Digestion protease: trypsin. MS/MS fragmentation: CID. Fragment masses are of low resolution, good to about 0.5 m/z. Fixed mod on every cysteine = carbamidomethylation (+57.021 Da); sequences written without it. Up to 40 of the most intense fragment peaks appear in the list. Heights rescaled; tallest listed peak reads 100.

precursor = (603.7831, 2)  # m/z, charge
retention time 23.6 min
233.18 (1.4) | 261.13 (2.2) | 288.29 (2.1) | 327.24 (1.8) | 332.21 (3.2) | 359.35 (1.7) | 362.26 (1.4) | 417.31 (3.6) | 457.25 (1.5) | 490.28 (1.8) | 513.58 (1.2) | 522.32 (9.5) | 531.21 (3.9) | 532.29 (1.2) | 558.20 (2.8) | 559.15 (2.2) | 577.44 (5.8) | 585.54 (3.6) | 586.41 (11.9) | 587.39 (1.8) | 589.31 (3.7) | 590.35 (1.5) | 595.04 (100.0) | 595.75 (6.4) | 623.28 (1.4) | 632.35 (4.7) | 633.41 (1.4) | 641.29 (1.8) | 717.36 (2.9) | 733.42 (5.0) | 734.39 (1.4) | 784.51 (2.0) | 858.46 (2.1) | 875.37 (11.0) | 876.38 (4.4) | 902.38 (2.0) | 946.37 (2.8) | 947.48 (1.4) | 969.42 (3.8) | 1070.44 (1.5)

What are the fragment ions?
[(288.29, "y2"), (417.31, "y3"), (558.20, "b5-NH3"), (595.04, "precursor-H2O++"), (632.35, "y5"), (633.41, "y5 iso1"), (733.42, "y6"), (734.39, "y6 iso1")]

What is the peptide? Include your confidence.
QTDETTNELR
Confidence: firm

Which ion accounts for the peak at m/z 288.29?
m/z 288.29 = y2; the last 2 residues (LR), charge 1+.

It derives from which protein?
Uncharacterized protein (A0A8W8LB85), residues 385 to 394 (not unique: other genes encoding it, 3).

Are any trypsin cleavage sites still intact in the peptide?
Missed sites: 0.